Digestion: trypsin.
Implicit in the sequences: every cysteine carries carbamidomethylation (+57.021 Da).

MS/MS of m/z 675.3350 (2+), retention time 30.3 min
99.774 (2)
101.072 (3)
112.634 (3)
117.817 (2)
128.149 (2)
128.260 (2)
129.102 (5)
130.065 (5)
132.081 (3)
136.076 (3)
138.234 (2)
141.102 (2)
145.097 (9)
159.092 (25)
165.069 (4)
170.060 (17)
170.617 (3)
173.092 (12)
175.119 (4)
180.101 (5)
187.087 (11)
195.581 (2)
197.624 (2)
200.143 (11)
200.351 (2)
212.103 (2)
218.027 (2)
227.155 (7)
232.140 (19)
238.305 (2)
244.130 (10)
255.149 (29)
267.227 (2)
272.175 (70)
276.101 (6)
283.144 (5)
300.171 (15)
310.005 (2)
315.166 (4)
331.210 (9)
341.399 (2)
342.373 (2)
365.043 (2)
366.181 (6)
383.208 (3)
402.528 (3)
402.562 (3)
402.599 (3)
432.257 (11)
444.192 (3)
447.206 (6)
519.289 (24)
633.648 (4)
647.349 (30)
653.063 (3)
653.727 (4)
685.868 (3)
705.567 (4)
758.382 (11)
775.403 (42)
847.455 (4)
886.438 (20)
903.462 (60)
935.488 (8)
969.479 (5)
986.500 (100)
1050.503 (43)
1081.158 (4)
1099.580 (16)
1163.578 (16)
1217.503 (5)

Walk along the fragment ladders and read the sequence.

The neutral mass of the precursor (m/z 675.3350, 2+) is 1348.655 Da.

The y series is read from the C-terminus and starts from water plus a proton (19.018):
y1 175.119: +156.101 = R
y2 232.140: +57.021 = G
y3 331.210: +99.070 = V
y4 432.257: +101.047 = T
y5 519.289: +87.032 = S
y6 647.349: +128.060 = Q
y7 775.403: +128.054 = Q
y8 903.462: +128.059 = Q
y9 1050.503: +147.041 = M(+15.99)
y10 1163.578: +113.075 = L/I
Between the last y ion and the whole peptide (MH+): 186.08 = W

b-ion ladder, read starting at the N-terminus, from a single proton (1.007):
b2 300.171: +299.164 = possibly L/I + W (order not shown)
b3 447.206: +147.035 = M(+15.99)

The peptide assignment is WIM[Oxidation]QQQSTVGR, for which the calculated mass is 1348.656 Da. Note that the steps do not separate L from I.

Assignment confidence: 0.99
Peak identities: immonium Q 101.072, immonium W 159.092, y1 175.119, y2 232.140, a2 272.175, int(M[Oxidation]Q) 276.101, b2 300.171, y3 331.210, b3-CH4SO 383.208, y4 432.257, b3 447.206, y5 519.289, y6 647.349, y7-NH3 758.382, y7 775.403, y8-NH3 886.438, y8 903.462, y9-CH4SO 986.500, y9 1050.503, y10-CH4SO 1099.580, y10 1163.578